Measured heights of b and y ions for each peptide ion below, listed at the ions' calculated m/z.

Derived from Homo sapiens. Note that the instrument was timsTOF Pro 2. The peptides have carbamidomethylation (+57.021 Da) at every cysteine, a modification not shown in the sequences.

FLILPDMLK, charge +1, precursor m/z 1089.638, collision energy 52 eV
261.1598	46	b2
374.2438	62	b3
391.2374	49	y3
487.3279	28	b4
584.3807	36	b5
603.3171	100	y5
699.4076	73	b6
716.4011	59	y6
829.4852	40	y7
830.4481	30	b7
943.5322	43	b8

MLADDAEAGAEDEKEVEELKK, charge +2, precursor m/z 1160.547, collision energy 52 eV
517.3344	100	y4
746.3026	87	b7
945.3983	67	b10
1002.5830	51	y8
1074.4408	14	b11
1318.5104	41	b13
1503.7537	63	y13

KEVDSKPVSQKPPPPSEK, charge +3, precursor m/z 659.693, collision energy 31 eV
357.2133	55	b3
376.2029	51	y7++
460.2402	56	y4
472.2402	64	b4
547.7957	89	y10++
549.7931	91	b10++
613.8406	65	b11++
654.3457	95	y6
687.3672	100	b6
751.3985	70	y7
753.4197	93	y14++
860.4674	50	y16++
883.4883	68	b8
924.9887	72	y17++
1007.5520	36	y9
1094.5841	42	y10
1098.5790	21	b10

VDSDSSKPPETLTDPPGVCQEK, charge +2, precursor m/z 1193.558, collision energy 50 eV
564.2446	20	y4
720.3345	47	y6
914.4400	100	y8
1042.4688	55	b10
1472.6750	75	b14
1473.6890	45	y13

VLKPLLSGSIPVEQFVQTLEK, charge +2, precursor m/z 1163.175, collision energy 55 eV
490.2871	100	y4
551.3915	48	b5
618.3457	5	y5
717.4141	75	y6
751.5076	50	b7
808.5291	42	b8
864.4825	54	y7
895.5612	20	b9
1008.6452	91	b10
1220.6521	48	y10
1317.7050	95	y11

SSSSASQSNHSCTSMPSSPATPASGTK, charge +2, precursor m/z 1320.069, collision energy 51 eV
560.3038	100	y6
661.3516	39	y7
829.4414	57	y9
836.3381	97	b9
916.4734	62	y10
1060.4290	70	b11
1100.5582	64	y12
1321.5073	59	b13
1579.7091	40	y16

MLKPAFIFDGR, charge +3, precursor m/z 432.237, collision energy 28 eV
232.1404	50	y2
347.1674	26	y3
373.2268	37	b3
461.7427	37	y8++
470.2795	22	b4
494.2358	100	y4
525.7902	38	y9++
541.3167	53	b5
607.3198	69	y5
688.3851	38	b6
754.3882	66	y6
801.4691	33	b7
825.4254	24	y7
922.4781	28	y8

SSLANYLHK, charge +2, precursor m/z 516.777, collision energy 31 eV
284.1717	92	y2
359.1925	68	b4
397.2558	100	y3
560.3191	45	y4
674.3621	88	y5
745.3992	77	y6
858.4832	93	y7

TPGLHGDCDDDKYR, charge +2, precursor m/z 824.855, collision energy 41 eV
256.1292	50	b3
369.2133	65	b4
466.2773	61	y3
506.2722	100	b5
563.2936	20	b6
581.3042	62	y4
678.3206	43	b7
696.3311	16	y5
811.3581	11	y6
838.3512	14	b8
953.3782	41	b9
971.3887	34	y7
1068.4052	40	b10
1086.4156	60	y8
1143.4371	32	y9
1183.4320	21	b11
1280.4961	50	y10
1393.5801	32	y11

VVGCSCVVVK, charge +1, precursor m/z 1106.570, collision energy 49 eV
444.3181	54	y4
503.2282	100	b5
663.2589	64	b6
762.3273	20	b7
861.3958	38	b8
908.4329	96	y8
960.4641	56	b9